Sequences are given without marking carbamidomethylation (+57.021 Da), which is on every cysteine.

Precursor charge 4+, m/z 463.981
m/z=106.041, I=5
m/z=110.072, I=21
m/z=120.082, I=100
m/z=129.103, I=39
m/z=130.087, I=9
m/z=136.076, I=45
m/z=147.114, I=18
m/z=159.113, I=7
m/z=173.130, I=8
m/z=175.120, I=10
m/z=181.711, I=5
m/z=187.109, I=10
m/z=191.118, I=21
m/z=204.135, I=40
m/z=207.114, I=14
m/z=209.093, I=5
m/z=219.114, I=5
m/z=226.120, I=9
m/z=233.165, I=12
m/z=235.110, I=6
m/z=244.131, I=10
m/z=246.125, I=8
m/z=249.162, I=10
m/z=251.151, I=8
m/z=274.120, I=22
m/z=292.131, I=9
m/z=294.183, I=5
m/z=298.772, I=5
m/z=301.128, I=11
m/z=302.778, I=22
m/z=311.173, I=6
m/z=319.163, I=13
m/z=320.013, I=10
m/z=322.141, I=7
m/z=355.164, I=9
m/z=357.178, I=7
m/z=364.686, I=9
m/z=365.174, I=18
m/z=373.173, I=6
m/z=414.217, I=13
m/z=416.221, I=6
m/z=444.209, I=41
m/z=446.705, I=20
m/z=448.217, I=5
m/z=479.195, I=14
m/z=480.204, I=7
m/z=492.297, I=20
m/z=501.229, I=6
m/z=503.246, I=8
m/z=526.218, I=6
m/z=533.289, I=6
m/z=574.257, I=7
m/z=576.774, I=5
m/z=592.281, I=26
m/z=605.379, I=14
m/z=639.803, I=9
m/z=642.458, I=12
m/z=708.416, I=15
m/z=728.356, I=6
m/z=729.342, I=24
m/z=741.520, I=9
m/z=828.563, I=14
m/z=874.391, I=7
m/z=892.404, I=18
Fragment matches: y1 147.114 | y2 204.135 | y3 319.163 | y4 479.195 | y5 592.281 | y6 729.342 | y6(2+) 365.174 | y7 892.404 | y7(2+) 446.705 | y8(2+) 503.246 | b2 244.131 | b3 373.173 | b4 444.209 | y1-18 129.103 | y1-17 130.087 | y2-17 187.109 | y11-18(2+) 639.803 | b2-18 226.120 | b3-18 355.164 | int(SF-28) 207.114 | int(SF) 235.110 | int(HL) 251.151 | int(GSF-18) 274.120 | int(GSF) 292.131 | int(IYH) 414.217 | Imm-H 110.072 | Imm-F 120.082 | Imm-Y 136.076
Top hit: DKEALGSFIYHLCN[Deamidated]GK (prob. 99%)
Modified residues: deamidation on N14; Calculated mass: 1851.8825 Da; Bonds covered: 11 of 15; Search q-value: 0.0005; Neutral mass: 1851.895 Da; Residues whose order the peaks leave open: D1-K2, L5-F8

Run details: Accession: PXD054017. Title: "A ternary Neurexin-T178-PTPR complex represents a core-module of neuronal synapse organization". Species in the dataset: Mus musculus and Rattus norvegicus. Proteins were digested with trypsin. Frag. method: HCD.